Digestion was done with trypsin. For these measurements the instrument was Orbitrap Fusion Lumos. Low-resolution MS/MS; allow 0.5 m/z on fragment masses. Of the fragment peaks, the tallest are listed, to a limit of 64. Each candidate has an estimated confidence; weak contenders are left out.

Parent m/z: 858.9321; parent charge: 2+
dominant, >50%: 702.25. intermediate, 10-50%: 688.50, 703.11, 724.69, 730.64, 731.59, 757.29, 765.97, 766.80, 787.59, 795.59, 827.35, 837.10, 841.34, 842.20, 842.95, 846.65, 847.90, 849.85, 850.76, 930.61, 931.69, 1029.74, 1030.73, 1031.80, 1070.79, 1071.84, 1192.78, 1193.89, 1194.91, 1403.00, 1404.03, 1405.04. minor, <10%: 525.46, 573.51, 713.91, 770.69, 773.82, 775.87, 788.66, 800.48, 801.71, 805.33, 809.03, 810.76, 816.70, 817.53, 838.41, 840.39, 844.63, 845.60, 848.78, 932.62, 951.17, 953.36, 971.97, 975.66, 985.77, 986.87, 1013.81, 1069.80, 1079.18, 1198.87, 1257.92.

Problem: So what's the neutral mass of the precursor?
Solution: Take the m/z, subtract 1.00728, multiply what remains by 2, and you get 1715.850 Da.

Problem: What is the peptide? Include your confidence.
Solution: DAQPIYVNENLGLDR [0.99]

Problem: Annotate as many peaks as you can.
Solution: b5 = 525.46, y5 = 573.51, b6 = 688.50, y12^2+ = 702.25, b7 = 787.59, b7 13C = 788.66, y14^2+ = 801.71, y7 = 816.70, y8 = 930.61, y9 = 1029.74, y10 = 1192.78, b11 = 1257.92, y12 = 1403.00

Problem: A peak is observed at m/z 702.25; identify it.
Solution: Ion: y12^2+. m/z: 702.25. Corresponds to the last 12 residues (PIYVNENLGLDR), charge 2+.